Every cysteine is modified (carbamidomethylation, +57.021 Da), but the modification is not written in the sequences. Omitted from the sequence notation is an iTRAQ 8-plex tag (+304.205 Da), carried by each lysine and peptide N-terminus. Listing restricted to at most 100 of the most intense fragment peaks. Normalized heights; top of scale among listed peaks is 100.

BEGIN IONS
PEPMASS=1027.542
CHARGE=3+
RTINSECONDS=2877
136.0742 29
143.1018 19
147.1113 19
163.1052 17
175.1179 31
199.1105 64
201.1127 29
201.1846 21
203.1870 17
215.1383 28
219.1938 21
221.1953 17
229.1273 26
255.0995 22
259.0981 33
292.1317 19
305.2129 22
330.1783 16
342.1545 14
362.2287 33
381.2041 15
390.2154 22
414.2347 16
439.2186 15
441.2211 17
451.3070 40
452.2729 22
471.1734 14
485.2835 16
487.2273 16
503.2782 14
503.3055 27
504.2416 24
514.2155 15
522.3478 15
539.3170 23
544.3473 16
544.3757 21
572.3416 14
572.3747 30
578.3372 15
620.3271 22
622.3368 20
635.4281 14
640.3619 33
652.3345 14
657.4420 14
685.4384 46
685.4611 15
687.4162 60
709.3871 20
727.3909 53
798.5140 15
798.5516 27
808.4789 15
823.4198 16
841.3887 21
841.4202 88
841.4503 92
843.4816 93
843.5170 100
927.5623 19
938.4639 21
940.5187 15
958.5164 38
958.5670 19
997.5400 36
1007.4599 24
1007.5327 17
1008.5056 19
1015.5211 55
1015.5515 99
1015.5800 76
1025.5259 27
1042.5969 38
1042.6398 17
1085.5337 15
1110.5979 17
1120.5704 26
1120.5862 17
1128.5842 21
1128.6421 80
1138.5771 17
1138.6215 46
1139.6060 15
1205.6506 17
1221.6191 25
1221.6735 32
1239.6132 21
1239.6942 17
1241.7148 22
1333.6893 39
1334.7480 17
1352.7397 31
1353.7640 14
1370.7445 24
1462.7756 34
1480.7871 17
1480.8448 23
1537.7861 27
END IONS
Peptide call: FSTSNPSITLQGSSEILGNGVLALTNR (prob. 99%)
Modified residues: only the fixed ones | Calculated monoisotopic mass: 3079.6456 Da | Source protein: Bark agglutinin (Ahy_B09g098671, A0A444XRS0) | Residues: 44-70 | Neutral mass: 3079.604 Da | Residues whose order the peaks leave open: S13-N19, G20-V21, L22-A23, T25-N26
Peak assignments: 175.1179 y1, 390.2154 y3, 503.3055 y4, 687.4162 y6, 843.5170 y8, 1120.5862 y22²⁺, 452.2729 b1, 539.3170 b2, 640.3619 b3, 727.3909 b4, 841.4503 b5, 938.4639 b6, 1025.5259 b7, 1138.6215 b8, 1239.6132 b9, 1352.7397 b10, 1480.7871 b11, 1537.7861 b12, 485.2835 y4-H2O, 940.5187 y9-NH3, 997.5400 y10-NH3, 1110.5979 y11-NH3, 622.3368 b3-H2O, 709.3871 b4-H2O, 823.4198 b5-H2O, 1007.5327 b7-H2O, 1008.5056 b7-NH3, 1221.6191 b9-H2O, 1334.7480 b10-H2O, 1462.7756 b11-H2O, 305.2129 intact tag, 1139.6060 b8+i, 1353.7640 b10+i

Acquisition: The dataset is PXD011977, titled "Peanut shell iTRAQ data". The origin of the sample is Arachis hypogaea. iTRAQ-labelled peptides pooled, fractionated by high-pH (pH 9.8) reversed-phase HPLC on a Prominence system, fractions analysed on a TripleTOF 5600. Sample conditions: run type: fraction series; material: shell; extract: high-pH reversed-phase peptide fraction; itraq channels: mixed treatment conditions. The proteins underwent trypsin digestion. Instrument = TripleTOF 5600.